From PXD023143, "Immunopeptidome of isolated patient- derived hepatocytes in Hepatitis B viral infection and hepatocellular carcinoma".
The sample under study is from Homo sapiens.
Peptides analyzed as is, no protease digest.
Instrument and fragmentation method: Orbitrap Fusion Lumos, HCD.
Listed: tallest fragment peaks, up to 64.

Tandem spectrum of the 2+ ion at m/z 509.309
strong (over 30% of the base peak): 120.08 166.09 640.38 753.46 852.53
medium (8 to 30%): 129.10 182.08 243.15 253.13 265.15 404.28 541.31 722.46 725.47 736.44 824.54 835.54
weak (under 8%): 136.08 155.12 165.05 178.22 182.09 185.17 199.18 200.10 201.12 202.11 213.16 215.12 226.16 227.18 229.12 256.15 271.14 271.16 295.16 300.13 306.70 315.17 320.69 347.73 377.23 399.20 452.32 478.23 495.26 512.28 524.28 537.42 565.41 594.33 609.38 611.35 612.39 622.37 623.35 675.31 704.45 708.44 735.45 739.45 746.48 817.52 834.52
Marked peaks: y1+ (166.09), y2+ (265.15), b5+ (541.31), b5++ (271.16), b6+ (640.38), b6++ (320.69), b7+ (753.46), b7++ (377.23), b8+ (852.53), b5-NH3+ (524.28), b6-H2O+ (622.37), b6-NH3+ (623.35), b7-H2O+ (735.45), b7-NH3+ (736.44), b8-H2O+ (834.52), a6+ (612.39), a7+ (725.47), a8+ (824.54), int VL-CO (185.17), int VL (213.16), int NGQ (300.13), int NGQV (399.20), immonium F (120.08)
Candidate sequences:
  KLNGQVLVF 99%
Modifications: none; Calculated mass: 1016.6019 Da; Bond coverage: 4 of 8; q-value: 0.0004; Protein's organism: Homo sapiens; Neutral mass: 1016.603 Da; Order taken from the database: K1-Q5